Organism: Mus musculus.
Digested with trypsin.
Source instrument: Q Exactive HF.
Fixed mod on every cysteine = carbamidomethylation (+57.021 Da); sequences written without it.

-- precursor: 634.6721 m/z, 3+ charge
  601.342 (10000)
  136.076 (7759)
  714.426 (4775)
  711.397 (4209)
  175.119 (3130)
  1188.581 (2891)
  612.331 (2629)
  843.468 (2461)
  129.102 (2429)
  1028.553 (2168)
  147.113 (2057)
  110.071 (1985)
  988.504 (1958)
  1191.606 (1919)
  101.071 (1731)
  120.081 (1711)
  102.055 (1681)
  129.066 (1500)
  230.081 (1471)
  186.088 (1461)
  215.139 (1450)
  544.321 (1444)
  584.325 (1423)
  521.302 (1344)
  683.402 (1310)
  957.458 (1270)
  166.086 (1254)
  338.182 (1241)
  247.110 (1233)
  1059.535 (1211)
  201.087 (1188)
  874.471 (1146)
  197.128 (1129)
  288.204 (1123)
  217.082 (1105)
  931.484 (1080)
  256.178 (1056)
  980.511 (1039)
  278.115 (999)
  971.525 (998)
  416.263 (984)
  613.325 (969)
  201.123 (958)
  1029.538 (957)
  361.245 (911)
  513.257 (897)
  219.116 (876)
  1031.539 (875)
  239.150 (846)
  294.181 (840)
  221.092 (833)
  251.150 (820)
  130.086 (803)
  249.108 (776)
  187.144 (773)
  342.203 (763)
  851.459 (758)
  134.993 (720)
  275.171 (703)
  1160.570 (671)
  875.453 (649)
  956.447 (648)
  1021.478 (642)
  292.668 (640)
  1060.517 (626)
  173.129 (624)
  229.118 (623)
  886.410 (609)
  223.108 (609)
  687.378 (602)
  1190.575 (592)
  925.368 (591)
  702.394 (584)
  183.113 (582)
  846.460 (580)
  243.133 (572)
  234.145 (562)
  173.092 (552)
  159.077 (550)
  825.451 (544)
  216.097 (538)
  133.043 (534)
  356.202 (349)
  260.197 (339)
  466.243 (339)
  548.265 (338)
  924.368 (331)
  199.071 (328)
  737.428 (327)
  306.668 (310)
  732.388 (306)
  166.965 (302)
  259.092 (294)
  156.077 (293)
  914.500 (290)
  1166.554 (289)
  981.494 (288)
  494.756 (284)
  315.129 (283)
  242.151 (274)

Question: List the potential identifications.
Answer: VRPCVVYGGAEIGQQIR
Match probability: 99%

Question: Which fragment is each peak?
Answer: 601.342 -> y5 | 136.076 -> immonium Y | 714.426 -> y6 | 711.397 -> b6 | 175.119 -> y1 | 1188.581 -> b11 | 612.331 -> b5 | 843.468 -> y7 | 1028.553 -> y10 | 988.504 -> b9 | 1191.606 -> y11 | 101.071 -> immonium Q | 120.081 -> b2-NH3++ | 102.055 -> immonium E | 129.066 -> int. GA | 186.088 -> int. GQ | 215.139 -> int. EI-CO | 544.321 -> y4 | 683.402 -> a6 | 1059.535 -> b10 | 201.087 -> int. AE | 874.471 -> b7 | 288.204 -> y2 | 931.484 -> b8 | 256.178 -> b2 | 278.115 -> int. YGG | 971.525 -> y9 | 416.263 -> y3 | 513.257 -> b4 | 1031.539 -> a10 | 239.150 -> b2-NH3 | 221.092 -> int. YG | 846.460 -> a7 | 243.133 -> int. EI | 173.092 -> int. AE-CO | 825.451 -> y7-H2O | 133.043 -> immonium C(cam) | 356.202 -> b6++ | 466.243 -> b8++ | 306.668 -> b5++ | 914.500 -> y8 | 494.756 -> b9++ | 315.129 -> int. GGAE | 242.151 -> int. QI